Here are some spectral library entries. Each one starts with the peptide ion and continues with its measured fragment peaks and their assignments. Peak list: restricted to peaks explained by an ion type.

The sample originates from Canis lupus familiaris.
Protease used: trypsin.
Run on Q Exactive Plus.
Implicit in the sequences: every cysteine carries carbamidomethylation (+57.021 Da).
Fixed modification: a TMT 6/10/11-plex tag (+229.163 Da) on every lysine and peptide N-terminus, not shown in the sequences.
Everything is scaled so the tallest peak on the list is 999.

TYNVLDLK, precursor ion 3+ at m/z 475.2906
136.076 186 imm. Y
201.123 116 int(LD-CO)
229.118 61 int(LD)
230.170 560 tag ion
303.222 36 a1
331.217 200 b1
359.250 27 y1-NH3
376.275 796 y1
466.284 57 a2
489.359 431 y2
494.281 336 b2
580.330 157 a3
586.380 37 y3-H2O
604.387 630 y3
608.324 999 b3
679.399 215 a4
699.463 18 y4-H2O
707.392 345 b4
717.473 106 y4
820.469 22 b5
935.499 55 b6
Certainty: 99%

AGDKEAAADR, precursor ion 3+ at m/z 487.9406
102.055 144 imm. E
112.087 223 imm. R-NH3
158.092 121 y1-NH3
175.119 896 y1
230.170 999 tag ion
301.207 87 b1
358.228 86 b2
415.761 70 b4++
473.258 134 b3
480.281 183 b5++
495.284 209 y7++
503.261 137 y5
515.800 134 b6++
551.318 124 b7++
581.306 116 y9++
586.836 81 b8++
644.349 451 b9++
Certainty: 99%

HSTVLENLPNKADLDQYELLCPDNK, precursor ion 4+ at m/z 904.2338
110.072 252 imm. H
133.043 187 imm. C(cam)
136.076 355 imm. Y
230.170 687 tag ion
244.093 80 int(EN)
293.113 132 int(YE)
327.692 102 b4++
351.703 212 y4++
367.230 89 b1
376.275 470 y1
384.235 71 b5++
431.720 136 y5++
448.755 176 b6++
456.244 130 int(VLEN)
490.318 354 y2
505.777 423 b7++
555.314 81 b3
562.320 178 b8++
605.347 192 y3
654.378 202 b4
702.399 999 y4
767.464 94 b5
846.497 70 b11++
862.428 432 y5
896.501 109 b6
939.535 107 b13++
975.506 114 y6
996.071 78 b14++
1010.544 159 b7
1053.585 178 b15++
1117.609 179 b16++
1123.629 185 b8
1199.649 87 y8-H2O
1263.676 158 b18++
1320.211 101 b19++
Certainty: 99%

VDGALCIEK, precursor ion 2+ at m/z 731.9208
133.043 42 imm. C(cam)
230.170 999 tag ion
244.092 45 int(DGA)
246.128 30 int(LC-CO)
274.122 26 int(LC)
301.243 226 a1
329.239 234 b1
357.177 13 int(DGAL)
376.275 354 y1
444.266 535 b2
487.306 27 y2-H2O
501.287 127 b3
505.319 181 y2
544.329 106 a4
572.324 269 b4
618.403 92 y3
657.413 37 a5
685.408 180 b5
722.911 61 prec-H2O++
778.432 166 y4
817.445 88 a6
845.439 158 b6
891.516 100 y5
930.524 20 a7
958.521 73 b7
962.552 26 y6
1019.575 232 y7
1087.559 82 b8
1134.599 149 y8
Certainty: 99%

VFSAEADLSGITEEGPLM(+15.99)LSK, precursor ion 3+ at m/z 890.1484
102.055 124 imm. E
120.081 119 imm. F
155.082 126 int(GP)
183.149 149 int(PL-CO)
187.071 78 int(AD)
197.129 76 int(IT-H2O)
201.123 74 int(LS)
203.102 88 int(TE-CO)
211.143 100 int(PL)
215.139 85 int(IT)
230.170 723 tag ion
231.097 144 int(TE)
301.243 87 a1
329.238 183 b1
358.181 95 int(PLM(+15.99))
376.276 707 y1
463.308 742 y2
467.285 140 y6++
476.305 112 b2
495.802 77 y7++
563.339 108 b3
576.393 508 y3
634.376 211 b4
659.431 201 y4-CH4SO
723.429 155 y4
763.418 367 b5
834.453 191 b6
869.570 211 y6-CH4SO
926.584 239 y7-CH4SO
933.570 144 y6
949.483 999 b7
990.590 212 y7
1062.568 287 b8
1119.638 94 y8
1131.590 117 b9-H2O
1149.598 166 b9
1188.614 126 b10-H2O
1206.620 264 b10
1248.670 75 y9
1319.693 125 b11
1349.715 88 y10
Certainty: 90%